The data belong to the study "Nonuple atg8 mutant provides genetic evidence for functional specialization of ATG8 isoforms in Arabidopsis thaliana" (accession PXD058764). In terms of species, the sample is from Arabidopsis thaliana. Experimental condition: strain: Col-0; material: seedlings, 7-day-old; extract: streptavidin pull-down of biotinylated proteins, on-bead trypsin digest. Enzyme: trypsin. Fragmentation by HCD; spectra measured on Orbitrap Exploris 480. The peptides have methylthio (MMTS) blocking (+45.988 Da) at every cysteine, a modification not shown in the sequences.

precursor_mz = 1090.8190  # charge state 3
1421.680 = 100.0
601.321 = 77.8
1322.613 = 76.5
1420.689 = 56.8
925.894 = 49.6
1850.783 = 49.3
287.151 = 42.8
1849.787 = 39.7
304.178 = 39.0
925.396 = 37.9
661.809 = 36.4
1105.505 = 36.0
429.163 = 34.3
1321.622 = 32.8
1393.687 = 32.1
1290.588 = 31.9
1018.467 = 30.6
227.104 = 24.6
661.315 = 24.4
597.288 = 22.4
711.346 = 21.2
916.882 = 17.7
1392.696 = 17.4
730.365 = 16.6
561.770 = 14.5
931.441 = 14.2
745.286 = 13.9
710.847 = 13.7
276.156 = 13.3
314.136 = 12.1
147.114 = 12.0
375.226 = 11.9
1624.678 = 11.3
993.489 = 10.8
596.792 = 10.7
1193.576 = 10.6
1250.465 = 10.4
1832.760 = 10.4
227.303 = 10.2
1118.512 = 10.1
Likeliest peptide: FRPPPPQ(deam)GDEAEVPESDMGQSSSNEPEVEK
Confidence in the match: high, 85%
Not ruled out: anything else - very low, 15%
Modifications: deamidation on Q7
Chemical formula: C137H208N36O55S
Monoisotopic mass: 3269.4306 Da
Explained intensity: 81%
Backbone bonds with an ion: 15 of 29
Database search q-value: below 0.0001
Protein: Hsp70-Hsp90 organizing protein 1 (HOP1, Q9LNB6)
Stretches of unproven order: F1-R2, P3-D9, P14-M18, G19-Q20, S23-N24, P26-E27
Fragment matches: b13 = 1421.680; y5 = 601.321; b12 = 1322.613; y17++ M+1 = 925.894; y17 M+1 = 1850.783; b2-NH3 = 287.151; y17 = 1849.787; b2 = 304.178; y17++ = 925.396; b12++ = 661.809; y10 = 1105.505; internal PESD = 429.163; a13 = 1393.687; y12 = 1290.588; y9 = 1018.467; internal PQ(deam) = 227.104; b11++ = 597.288; b13++ = 711.346; y17-NH3++ = 916.882; y6 = 730.365; b10++ = 561.770; y8 = 931.441; y2 = 276.156; internal PES = 314.136; y1 = 147.114; y3 = 375.226; b9 = 993.489; b11 = 1193.576; y17-NH3 = 1832.760